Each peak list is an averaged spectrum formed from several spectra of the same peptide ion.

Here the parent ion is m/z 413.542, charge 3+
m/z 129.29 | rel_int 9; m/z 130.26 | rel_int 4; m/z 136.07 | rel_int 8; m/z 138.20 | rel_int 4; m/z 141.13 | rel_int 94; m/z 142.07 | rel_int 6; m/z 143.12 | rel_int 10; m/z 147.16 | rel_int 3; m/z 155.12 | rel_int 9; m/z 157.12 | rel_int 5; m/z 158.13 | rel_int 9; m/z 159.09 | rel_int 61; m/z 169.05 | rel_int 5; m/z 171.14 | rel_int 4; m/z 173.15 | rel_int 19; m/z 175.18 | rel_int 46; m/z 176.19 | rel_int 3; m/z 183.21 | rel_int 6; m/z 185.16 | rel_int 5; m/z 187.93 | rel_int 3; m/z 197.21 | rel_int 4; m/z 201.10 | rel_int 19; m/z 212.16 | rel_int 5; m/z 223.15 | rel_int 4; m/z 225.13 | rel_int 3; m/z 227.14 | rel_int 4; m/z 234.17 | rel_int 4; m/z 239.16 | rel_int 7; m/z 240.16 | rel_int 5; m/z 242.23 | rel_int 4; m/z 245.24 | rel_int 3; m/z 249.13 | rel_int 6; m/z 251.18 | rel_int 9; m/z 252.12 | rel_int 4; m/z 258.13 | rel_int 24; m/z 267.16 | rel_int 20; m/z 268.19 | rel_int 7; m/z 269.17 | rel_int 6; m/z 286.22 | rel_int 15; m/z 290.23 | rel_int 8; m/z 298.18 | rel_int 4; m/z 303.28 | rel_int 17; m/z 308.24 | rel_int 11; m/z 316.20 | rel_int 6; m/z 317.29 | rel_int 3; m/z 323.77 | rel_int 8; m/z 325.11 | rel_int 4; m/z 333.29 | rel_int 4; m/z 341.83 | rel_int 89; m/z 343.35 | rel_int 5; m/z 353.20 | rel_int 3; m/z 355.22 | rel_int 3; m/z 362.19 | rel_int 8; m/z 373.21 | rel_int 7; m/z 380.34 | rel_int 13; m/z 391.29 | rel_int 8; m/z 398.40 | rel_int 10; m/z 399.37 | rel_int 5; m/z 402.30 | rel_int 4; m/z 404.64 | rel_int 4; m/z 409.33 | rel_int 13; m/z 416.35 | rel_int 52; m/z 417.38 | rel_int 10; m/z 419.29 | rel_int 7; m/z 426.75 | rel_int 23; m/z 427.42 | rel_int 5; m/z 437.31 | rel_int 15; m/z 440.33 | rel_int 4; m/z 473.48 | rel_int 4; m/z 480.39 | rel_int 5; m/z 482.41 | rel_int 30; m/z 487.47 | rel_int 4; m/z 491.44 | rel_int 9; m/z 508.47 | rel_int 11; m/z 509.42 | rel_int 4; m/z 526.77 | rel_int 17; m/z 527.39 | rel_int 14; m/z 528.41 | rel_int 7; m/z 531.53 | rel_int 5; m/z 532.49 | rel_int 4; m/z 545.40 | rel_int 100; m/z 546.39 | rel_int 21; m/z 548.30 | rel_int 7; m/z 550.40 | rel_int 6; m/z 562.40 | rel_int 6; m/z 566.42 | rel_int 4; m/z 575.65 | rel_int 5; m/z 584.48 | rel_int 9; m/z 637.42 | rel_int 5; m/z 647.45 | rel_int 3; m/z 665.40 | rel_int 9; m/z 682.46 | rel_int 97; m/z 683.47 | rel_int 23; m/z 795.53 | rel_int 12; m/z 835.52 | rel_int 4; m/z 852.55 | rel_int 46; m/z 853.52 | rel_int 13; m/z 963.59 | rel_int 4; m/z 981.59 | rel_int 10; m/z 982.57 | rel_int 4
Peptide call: ADAEGLHEIQR (high)
PTMs: none | Calculated mass: 1237.6051 Da | Bond coverage: 10 of 10
Interpreted peaks:
  175.18 y1 +R
  303.28 y2 +Q
  416.35 y3 +I
  545.40 y4 +E
  682.46 y5 +H
  341.83 y5++
  795.53 y6 +L
  398.40 y6++
  852.55 y7 +G
  426.75 y7++
  981.59 y8 +E
  491.44 y8++
  526.77 y9++ +A
  584.48 y10++ +D
  258.13 b3 +ADA
  158.13 y1-NH3
  286.22 y2-NH3
  665.40 y5-NH3
  482.41 y8-H2O++
  159.09 a2
  417.38 y3 M+1
  546.39 y4 M+1
  683.47 y5 M+1
  853.52 y7 M+1
  982.57 y8 M+1

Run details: Origin (species): Zea mays. Fragmented using HCD. The fragment scans are low resolution (about ±0.5 m/z).